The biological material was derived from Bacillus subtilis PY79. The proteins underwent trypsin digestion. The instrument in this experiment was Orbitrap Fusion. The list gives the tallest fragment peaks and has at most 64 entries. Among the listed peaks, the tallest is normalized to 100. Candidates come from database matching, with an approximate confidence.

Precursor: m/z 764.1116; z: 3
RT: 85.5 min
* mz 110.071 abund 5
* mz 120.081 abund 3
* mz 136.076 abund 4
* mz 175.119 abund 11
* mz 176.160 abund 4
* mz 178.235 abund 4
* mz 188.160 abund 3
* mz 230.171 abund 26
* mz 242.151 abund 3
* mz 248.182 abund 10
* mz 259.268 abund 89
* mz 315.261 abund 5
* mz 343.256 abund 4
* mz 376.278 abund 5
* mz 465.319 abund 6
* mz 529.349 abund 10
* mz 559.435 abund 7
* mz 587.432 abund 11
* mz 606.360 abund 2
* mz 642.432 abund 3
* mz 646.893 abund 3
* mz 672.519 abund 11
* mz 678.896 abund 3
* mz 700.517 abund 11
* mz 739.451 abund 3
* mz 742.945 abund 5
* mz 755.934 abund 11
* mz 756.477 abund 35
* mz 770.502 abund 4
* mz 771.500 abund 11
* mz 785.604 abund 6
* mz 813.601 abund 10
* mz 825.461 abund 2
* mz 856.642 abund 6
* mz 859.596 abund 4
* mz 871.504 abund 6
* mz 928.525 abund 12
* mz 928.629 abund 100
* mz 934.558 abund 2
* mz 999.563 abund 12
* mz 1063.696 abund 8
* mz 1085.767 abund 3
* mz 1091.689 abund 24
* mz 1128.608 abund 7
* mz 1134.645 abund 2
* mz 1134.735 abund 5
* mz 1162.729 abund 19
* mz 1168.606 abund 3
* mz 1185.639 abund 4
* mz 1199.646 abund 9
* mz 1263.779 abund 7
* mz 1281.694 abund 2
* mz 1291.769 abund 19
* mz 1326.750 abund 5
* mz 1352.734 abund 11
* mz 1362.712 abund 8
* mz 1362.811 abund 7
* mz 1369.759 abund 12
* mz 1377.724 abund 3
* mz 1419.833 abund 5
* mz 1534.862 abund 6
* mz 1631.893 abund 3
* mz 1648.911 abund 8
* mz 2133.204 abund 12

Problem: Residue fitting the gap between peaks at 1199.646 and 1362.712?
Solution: Gap of 163.066 observed, consistent with residue mass 163.063 for tyrosine (Y).

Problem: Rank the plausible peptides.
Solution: (tmt)-K(tmt)LLDYAEAGDNIGALLR
Match probability: 0.99

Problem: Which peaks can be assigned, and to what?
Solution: 175.12 y(1)+, 529.35 y(5)+, 642.43 y(6)+, 756.48 y(7)+, 871.50 y(8)+, 928.53 y(9)+, 999.56 y(10)+, 1128.61 y(11)+, 1199.65 y(12)+, 1362.71 y(13)+, 587.43 b(1)+, 700.52 b(2)+, 813.60 b(3)+, 928.63 b(4)+, 1091.69 b(5)+, 1162.73 b(6)+, 1291.77 b(7)+, 1362.81 b(8)+, 1419.83 b(9)+, 1534.86 b(10)+, 1648.91 b(11)+, 739.45 y(7)-NH3+, 559.44 a(1)+, 672.52 a(2)+, 785.60 a(3)+, 1063.70 a(5)+, 1134.74 a(6)+, 1263.78 a(7)+, 242.15 int(IGA), 136.08 imm Y, 230.17 intact tag

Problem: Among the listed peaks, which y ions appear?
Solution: y1, y5, y6, y7, y8, y9, y10, y11, y12 and y13.